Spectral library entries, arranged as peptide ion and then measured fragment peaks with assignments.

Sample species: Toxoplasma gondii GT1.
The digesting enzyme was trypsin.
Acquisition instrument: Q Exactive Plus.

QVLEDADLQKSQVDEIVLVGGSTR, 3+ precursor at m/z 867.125
182.129 : 162, 183.112 : 328, 185.164 : 50 [int. VL-CO], 200.139 : 670 [a2], 210.123 : 137 [b2-H2O],
211.107 : 44 [b2-NH3], 213.157 : 67 [int. VL], 228.134 : 333 [b2], 230.664 : 81, 239.149 : 50,
243.133 : 151 [int. LE], 245.076 : 122 [int. ED], 323.206 : 89 [b3-H2O], 324.192 : 125 [b3-NH3], 341.218 : 146 [b3],
344.144 : 50 [int. VDE], 358.161 : 130 [int. LED], 420.219 : 168 [y4], 431.141 : 42 [int. EDAD], 452.251 : 55 [b4-H2O],
453.239 : 94, 477.240 : 999 [y5], 544.229 : 45, 545.284 : 116, 567.275 : 107 [b5-H2O],
568.269 : 135, 576.308 : 799 [y6], 669.330 : 45, 689.393 : 946 [y7], 731.362 : 53,
753.341 : 152 [b7-H2O], 754.332 : 128, 788.460 : 839 [y8], 794.448 : 78, 800.421 : 43,
840.906 : 44 [b15-H2O++], 849.932 : 129, 855.784 : 43, 861.119 : 111 [precursor-H2O+++], 887.451 : 135,
901.548 : 243 [y9], 994.486 : 171 [b9-H2O], 1002.483 : 46, 1008.039 : 44 [y19++], 1008.541 : 92 [y19++ 13C],
1030.597 : 246, 1034.550 : 90, 1042.573 : 47, 1065.552 : 137 [y20++], 1073.521 : 168,
1130.075 : 132 [y21++], 1145.615 : 479 [y11], 1172.595 : 50, 1186.620 : 360 [y22++], 1210.604 : 51,
1227.621 : 45 [b11], 1229.560 : 44, 1243.637 : 43, 1244.680 : 205 [y12], 1261.590 : 94,
1338.648 : 107 [b12-NH3], 1372.732 : 121 [y13], 1459.770 : 331 [y14], 1587.855 : 93 [y15]
Confidence: high